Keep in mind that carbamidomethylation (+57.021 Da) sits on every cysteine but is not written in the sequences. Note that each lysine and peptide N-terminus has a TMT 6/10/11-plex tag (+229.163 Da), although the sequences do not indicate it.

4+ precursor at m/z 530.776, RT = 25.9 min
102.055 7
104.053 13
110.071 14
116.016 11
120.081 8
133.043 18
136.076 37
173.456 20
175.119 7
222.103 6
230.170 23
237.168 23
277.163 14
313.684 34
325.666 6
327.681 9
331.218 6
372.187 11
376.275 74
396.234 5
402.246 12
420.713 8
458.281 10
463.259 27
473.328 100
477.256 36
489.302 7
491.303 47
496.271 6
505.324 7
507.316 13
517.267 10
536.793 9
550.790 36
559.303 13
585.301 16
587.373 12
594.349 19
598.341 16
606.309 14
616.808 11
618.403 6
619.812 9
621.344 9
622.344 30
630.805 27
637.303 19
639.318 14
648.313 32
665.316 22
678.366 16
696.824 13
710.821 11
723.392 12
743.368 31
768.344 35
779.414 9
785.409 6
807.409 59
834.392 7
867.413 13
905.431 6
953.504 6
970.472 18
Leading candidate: NFDHPIFCCLNPK
Confidence: 99%
Modifications: only the fixed ones
Matched intensity: 38%
Bonds covered: 10 of 12
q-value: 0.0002
Source protein: Cilia- and flagella-associated protein 65 (CFAP65, Q6ZU64)
Position in protein: 1347-1359
Taxon: Homo sapiens
Observed mass: 2119.075 Da
Fragment matches: 110.071 (imm. H) | 120.081 (imm. F) | 133.043 (imm. C(cam)) | 230.170 (tag ion) | 237.168 (y2++) | 372.187 (b4++) | 376.275 (y1) | 420.713 (b5++) | 473.328 (y2) | 477.256 (b6++) | 550.790 (b7++) | 587.373 (y3) | 606.309 (b3) | 630.805 (b8++) | 710.821 (b9++) | 743.368 (b4) | 953.504 (b6)
Further peaks fit a co-eluting peptide: YDEMVESMK, 3+, precursor 530.60. Ions: 507.316 (y2) | 594.349 (y3) | 637.303 (b3) | 723.392 (y4) | 768.344 (b4) | 867.413 (b5)

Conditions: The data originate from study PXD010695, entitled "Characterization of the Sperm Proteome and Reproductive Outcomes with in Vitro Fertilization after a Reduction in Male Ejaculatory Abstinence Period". Taxonomy: Homo sapiens. Digested with trypsin. MS/MS on Orbitrap Fusion, fragmentation by HCD.